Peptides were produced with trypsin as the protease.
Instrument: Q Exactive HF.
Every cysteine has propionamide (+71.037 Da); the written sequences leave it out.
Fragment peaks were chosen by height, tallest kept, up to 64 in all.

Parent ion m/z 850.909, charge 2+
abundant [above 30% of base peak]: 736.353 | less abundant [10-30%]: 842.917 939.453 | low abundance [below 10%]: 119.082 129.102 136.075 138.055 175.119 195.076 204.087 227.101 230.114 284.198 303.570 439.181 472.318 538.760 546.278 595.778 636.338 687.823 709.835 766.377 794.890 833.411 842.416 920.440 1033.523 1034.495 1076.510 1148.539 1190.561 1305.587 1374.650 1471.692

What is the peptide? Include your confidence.
TQPPEDISCIAWNR
Conf.: 0.99

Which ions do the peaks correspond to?
y1 +R = 175.119 | y4 +AWN = 546.278 | y6 +CI = 833.411 | y7 +S = 920.440 | y8 +I = 1033.523 | y11 +PED = 1374.650 | y11²⁺ = 687.823 | y12 +P = 1471.692 | y12²⁺ = 736.353 | b2 +TQ = 230.114 | int. PE = 227.101 | int. PPED = 439.181